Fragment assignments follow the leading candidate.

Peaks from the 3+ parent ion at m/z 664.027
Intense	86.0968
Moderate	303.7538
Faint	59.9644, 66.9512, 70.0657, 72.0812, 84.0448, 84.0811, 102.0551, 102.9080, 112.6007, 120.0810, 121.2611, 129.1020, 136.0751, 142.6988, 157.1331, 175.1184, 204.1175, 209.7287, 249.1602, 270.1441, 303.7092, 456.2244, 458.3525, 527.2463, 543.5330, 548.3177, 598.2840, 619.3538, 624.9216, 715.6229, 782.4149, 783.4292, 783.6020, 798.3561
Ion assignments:
  175.1184 y1
  548.3177 y4
  619.3538 y5
  782.4149 y6
  270.1441 b3
  527.2463 b6
  598.2840 b7
  798.3561 b9
  70.0657 imm(P)
  84.0448 imm(E-H2O)
  86.0968 imm(L/I)
  102.0551 imm(E)
  136.0751 imm(Y)
Possible identities:
* PATAADAAELLAIYAPYIR	0.90
Modifications: none; Theoretical neutral mass: 1989.0571 Da; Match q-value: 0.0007; Protein: Acetyltransferase, GNAT family (FTRO_0022210, A0A3F3H9F3); Location: 10-28; Measured neutral mass: 1989.059 Da; Residues whose order the peaks leave open: P1-T3, A4-D6, A8-E9, L10-I13, P16-I18

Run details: Organism of origin: Fructobacillus tropaeoli. Sample details: strain: CRL 2034; material: cell-free extract; medium: MRSf; time: 24 h growth; extract: size-exclusion chromatography selenium peak fraction, trypsin digest. Peptides were generated by digestion with trypsin. Note that the data were acquired on Q Exactive HF with HCD fragmentation.